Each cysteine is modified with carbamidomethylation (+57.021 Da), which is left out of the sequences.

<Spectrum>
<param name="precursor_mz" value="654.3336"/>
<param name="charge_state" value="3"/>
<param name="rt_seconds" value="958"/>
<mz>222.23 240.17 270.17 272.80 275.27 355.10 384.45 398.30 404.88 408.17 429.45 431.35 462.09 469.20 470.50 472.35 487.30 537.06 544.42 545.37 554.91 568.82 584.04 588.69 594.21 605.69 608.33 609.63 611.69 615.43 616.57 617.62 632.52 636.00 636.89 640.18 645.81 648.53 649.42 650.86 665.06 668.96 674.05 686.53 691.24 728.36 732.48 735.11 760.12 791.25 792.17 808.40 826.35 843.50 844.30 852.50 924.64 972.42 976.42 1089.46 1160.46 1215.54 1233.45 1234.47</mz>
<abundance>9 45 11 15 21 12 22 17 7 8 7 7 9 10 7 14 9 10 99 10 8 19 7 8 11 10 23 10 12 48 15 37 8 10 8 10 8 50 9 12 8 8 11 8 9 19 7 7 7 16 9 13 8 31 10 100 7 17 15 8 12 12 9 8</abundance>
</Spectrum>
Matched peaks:
275.27: y2 +KK
544.42: y5 +PGD
272.80: y5(2+)
615.43: y6 +A
728.36: y7 +L
843.50: y8 +D
972.42: y9 +E
852.50: y15(2+)
611.69: y16(3+) +K
355.10: b3 +EKP
826.35: b7
1233.45: b10 +YED
617.62: b10(2+)
674.05: b11(2+) +L
429.45: y4-H2O
240.17: b2-H2O
808.40: b7-H2O
1215.54: b10-H2O
608.33: b10-H2O(2+)
665.06: b11-H2O(2+)
648.53: precursor-H2O(3+)
545.37: y5 M+1
616.57: y6 M+1
ID: EKPKEDVYEDLAPGDKK
Reliability: 99%
Alternative assignments: none in contention
PTMs: none
Formula: C86H137N21O31
Calculated monoisotopic mass: 1959.9789 Da
Backbone bonds with an ion: 10 of 16
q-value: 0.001
Species: Caenorhabditis elegans
Precursor neutral mass: 1959.979 Da

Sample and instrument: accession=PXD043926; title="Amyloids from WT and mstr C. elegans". organism=Caenorhabditis elegans. The sample: strain: N2; genotype: wild type; material: whole worms; time: young adult; extract: amyloid enrichment (water-recovered, NaCl-precipitated insoluble fraction). The proteins underwent trypsin digestion. Instrument: Orbitrap Fusion Lumos (fragmentation by HCD). Fragment masses are of low resolution, good to about 0.5 m/z.